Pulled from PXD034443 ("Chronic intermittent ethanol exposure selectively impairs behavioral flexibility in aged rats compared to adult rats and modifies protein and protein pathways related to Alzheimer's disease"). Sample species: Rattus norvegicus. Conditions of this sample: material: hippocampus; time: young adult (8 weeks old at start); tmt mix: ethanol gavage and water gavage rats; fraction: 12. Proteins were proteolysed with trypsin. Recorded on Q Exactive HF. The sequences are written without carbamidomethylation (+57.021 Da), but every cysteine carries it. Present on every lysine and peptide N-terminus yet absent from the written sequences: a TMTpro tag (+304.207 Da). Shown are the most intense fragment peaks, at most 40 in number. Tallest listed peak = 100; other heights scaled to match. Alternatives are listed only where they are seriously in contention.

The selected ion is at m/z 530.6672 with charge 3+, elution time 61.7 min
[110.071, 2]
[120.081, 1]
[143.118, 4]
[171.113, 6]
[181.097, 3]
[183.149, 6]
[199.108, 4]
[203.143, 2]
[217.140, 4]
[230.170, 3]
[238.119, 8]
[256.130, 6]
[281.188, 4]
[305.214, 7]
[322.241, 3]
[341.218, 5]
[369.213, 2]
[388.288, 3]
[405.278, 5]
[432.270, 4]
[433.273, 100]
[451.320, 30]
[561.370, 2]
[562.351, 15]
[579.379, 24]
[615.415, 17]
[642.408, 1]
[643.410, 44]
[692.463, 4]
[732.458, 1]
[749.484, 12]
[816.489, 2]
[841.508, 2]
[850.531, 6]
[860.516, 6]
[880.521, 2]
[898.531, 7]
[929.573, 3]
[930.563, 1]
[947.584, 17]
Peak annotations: 451.320: y1 +K; 579.379: y2 +Q; 692.463: y3 +L; 749.484: y4 +G; 850.531: y5 +T; 947.584: y6 +P; 433.273: b1 +Q; 643.410: b3 +PL; 841.508: b5 +PT; 898.531: b6 +G; 561.370: y2-H2O; 562.351: y2-NH3; 732.458: y4-NH3; 929.573: y6-H2O; 930.563: y6-NH3; 880.521: b6-H2O; 405.278: a1; 615.415: a3; 143.118: int. GL-CO; 171.113: int. GL; 181.097: int. PT-H2O; 199.108: int. PT; 238.119: int. PTG-H2O; 256.130: int. PTG; 369.213: int. LPTG; 305.214: tag ion
Likeliest peptide: QPLPTGLQK
Probability: 99%
Mods: only the fixed ones
Molecular formula: C60[13C]14H126N14[15N]4O19
Intensity explained: 88%
Bond coverage: 7 of 8
Measured neutral mass: 1588.980 Da